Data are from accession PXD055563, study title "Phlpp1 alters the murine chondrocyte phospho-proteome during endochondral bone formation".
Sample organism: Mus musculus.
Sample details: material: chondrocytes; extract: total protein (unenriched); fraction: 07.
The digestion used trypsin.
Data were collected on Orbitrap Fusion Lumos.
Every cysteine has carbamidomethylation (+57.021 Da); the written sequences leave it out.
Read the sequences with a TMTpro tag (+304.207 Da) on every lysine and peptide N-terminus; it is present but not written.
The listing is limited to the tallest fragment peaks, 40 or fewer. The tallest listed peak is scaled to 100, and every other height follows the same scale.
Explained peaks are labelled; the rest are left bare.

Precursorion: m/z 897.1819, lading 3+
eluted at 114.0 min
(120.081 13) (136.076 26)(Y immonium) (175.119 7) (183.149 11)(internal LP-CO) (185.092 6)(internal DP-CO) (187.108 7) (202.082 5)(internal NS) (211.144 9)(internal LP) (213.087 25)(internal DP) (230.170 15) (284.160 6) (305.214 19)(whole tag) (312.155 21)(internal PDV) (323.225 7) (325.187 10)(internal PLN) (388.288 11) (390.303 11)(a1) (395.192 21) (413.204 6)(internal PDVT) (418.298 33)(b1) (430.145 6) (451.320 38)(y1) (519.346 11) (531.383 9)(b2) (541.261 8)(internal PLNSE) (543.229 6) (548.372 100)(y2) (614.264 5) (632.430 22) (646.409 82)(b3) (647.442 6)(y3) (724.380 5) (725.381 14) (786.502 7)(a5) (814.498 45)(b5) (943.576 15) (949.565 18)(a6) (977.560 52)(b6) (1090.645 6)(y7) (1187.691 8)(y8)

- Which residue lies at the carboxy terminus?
  That is lysine (K).

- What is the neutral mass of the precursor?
  Result 2688.524 Da; calc: (m/z − 1.00728) × 3.

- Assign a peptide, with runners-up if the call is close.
  ILDPAYPDVTLPLNSEVPK [near certain, 99%]

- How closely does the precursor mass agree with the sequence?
  Theory gives m/z 897.1818; the error is then +0.1 ppm.

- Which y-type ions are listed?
  y1, y2, y3, y7 and y8.